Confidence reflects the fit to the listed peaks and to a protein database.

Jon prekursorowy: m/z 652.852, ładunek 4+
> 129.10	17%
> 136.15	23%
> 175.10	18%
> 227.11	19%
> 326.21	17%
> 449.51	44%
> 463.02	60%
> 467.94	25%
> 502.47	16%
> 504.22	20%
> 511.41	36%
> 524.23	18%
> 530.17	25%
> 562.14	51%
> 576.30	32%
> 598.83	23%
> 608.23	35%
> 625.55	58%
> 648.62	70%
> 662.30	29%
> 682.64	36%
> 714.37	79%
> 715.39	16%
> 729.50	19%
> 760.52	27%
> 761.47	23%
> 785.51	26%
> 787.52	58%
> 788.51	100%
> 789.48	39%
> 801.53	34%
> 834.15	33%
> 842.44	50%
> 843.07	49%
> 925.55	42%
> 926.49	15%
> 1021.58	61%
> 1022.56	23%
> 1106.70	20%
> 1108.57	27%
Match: RLAGVQYHPEVLHSPHGQQVLSR - 0.99
Modified residues: none; Theoretical neutral mass: 2607.3782 Da; Bond coverage: 9 of 22; From protein: GMP synthase [glutamine-hydrolyzing] (guaA, A0QSV0); Protein positions: 164-186; Protein's organism: Mycolicibacterium smegmatis; Neutral mass: 2607.379 Da
Marked peaks:
> 129.10	17% a1
> 136.15	23% imm Y
> 175.10	18% y1
> 227.11	19% ?
> 326.21	17% ?
> 449.51	44% ?
> 463.02	60% ?
> 467.94	25% ?
> 502.47	16% ?
> 504.22	20% ?
> 511.41	36% y9²⁺
> 524.23	18% ?
> 530.17	25% ?
> 562.14	51% y15³⁺
> 576.30	32% b10²⁺
> 598.83	23% ?
> 608.23	35% ?
> 625.55	58% b6 or b11²⁺
> 648.62	70% precursor-H2O⁴⁺
> 662.30	29% y17³⁺
> 682.64	36% b12²⁺
> 714.37	79% ?
> 715.39	16% ?
> 729.50	19% y13²⁺
> 760.52	27% a7
> 761.47	23% ?
> 785.51	26% ?
> 787.52	58% y7
> 788.51	100% b7
> 789.48	39% b7 13C
> 801.53	34% ?
> 834.15	33% ?
> 842.44	50% y15²⁺
> 843.07	49% ?
> 925.55	42% b8
> 926.49	15% b8 13C
> 1021.58	61% y9
> 1022.56	23% ?
> 1106.70	20% ?
> 1108.57	27% y10

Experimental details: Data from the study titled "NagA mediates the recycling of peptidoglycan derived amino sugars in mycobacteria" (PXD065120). The sample originates from Mycolicibacterium smegmatis. The sample: material: whole cells; medium: Middlebrook 7H9; time: mid-exponential phase (OD600 0.8); genotype: nagA deletion mutant. Proteins were proteolysed with trypsin. Acquired on Orbitrap Fusion. Fragment tolerance: 0.5 m/z.